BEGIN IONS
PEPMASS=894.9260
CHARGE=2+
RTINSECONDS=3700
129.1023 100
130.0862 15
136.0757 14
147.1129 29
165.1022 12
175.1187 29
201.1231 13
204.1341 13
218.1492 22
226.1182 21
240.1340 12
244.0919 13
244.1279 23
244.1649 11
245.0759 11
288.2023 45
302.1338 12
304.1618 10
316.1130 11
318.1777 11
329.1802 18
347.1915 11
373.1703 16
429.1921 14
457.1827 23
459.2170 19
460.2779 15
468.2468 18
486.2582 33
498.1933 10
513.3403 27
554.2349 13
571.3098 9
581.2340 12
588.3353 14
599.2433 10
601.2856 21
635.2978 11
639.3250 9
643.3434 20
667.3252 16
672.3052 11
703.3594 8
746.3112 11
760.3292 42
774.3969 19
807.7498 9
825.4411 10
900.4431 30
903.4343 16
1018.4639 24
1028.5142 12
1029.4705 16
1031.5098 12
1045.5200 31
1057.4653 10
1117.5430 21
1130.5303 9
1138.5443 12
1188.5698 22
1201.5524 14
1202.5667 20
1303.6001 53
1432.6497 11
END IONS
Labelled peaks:
147.1129,y1 +K
218.1492,y2 +A
347.1915,y3 +E
460.2779,y4 +L
588.3353,y5 +Q
703.3594,y6 +D
774.3969,y7 +A
903.4343,y8 +E
1018.4639,y9 +D
1117.5430,y10 +V
1188.5698,y11 +A
1303.6001,y12 +N[Deamidated]
1432.6497,y13 +E
486.2582,b4
601.2856,b5 +N[Deamidated]
129.1023,y1-H2O
130.0862,y1-NH3
329.1802,y3-H2O
571.3098,y5-NH3
468.2468,b4-H2O
201.1231,a2
316.1130,int(EN[Deamidated]A)
373.1703,int(DKE)
Ranked matches:
1) LDKEN[Deamidated]AVDEADQLEAK (99%)
Mods: deamidation on N5
Molecular formula: C74H121N19O32
Calculated mass: 1787.8425 Da
Share of listed intensity explained: 44%
Bonds covered: 13 of 15
Neutral mass: 1787.837 Da

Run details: Taxon: Schistosoma mansoni. Conditions of this sample: material: male posterior third (back end); time: adult, 45 days after mouse infection; sex: male. Protease for the digest: trypsin.